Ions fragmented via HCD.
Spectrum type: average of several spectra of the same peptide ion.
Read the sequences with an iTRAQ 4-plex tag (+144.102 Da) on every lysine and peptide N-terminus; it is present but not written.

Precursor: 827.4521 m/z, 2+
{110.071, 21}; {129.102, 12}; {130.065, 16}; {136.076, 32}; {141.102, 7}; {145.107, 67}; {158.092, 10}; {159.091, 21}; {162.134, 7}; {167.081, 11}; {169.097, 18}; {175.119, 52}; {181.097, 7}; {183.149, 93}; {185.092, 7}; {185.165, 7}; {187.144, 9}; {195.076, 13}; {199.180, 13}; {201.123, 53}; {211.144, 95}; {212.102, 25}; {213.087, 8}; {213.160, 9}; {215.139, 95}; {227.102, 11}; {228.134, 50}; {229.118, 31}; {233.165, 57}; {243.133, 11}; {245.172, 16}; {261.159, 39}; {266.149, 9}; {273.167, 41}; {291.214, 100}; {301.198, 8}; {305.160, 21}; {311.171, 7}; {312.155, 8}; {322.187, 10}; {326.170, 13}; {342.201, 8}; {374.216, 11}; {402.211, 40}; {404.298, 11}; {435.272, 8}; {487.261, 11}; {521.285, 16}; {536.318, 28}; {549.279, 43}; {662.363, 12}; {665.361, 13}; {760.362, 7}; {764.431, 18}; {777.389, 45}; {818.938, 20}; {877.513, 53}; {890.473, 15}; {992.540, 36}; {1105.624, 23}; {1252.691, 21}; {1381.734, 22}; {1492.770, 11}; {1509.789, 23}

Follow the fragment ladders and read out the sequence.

Neutral precursor mass: 1652.890 Da, from m/z 827.4521 at charge 2+.

We read the y series from the C-terminus, starting from water plus a proton (19.018):
y1 175.119: +156.101 = R
y2 322.187: +147.068 = F
y3 435.272: +113.085 = L/I
y4 536.318: +101.046 = T
y5 665.361: +129.043 = E
y6 764.431: +99.070 = V
y7 877.513: +113.082 = L/I
y8 992.540: +115.027 = D
y9 1105.624: +113.084 = L/I
y10 1252.691: +147.067 = F
y11 1381.734: +129.043 = E
Delta (MH+ - last y): 272.16 = Q with the terminal +144.10

b ions in order from the N-terminus, measured from a proton (1.007):
b1 273.167: +272.160 = Q with the terminal +144.10
b2 402.211: +129.044 = E
b3 549.279: +147.068 = F
b4 662.363: +113.084 = L/I
b5 777.389: +115.026 = D
b6 890.473: +113.084 = L/I

Matched to QEFIDIVETIFR, 1652.890 Da calc. Telling L from I takes more than these masses.

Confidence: almost certain
Assignments:
- 145.107: intact tag
- 158.092: y1-17
- 175.119: y1
- 245.172: a1
- 273.167: b1
- 305.160: y2-17
- 322.187: y2
- 342.201: internal IDI
- 374.216: a2
- 402.211: b2
- 435.272: y3
- 521.285: a3
- 536.318: y4
- 549.279: b3
- 662.363: b4
- 665.361: y5
- 760.362: b5-17
- 764.431: y6
- 777.389: b5
- 818.938: parent-17^2+
- 877.513: y7
- 890.473: b6
- 992.540: y8
- 1105.624: y9
- 1252.691: y10
- 1381.734: y11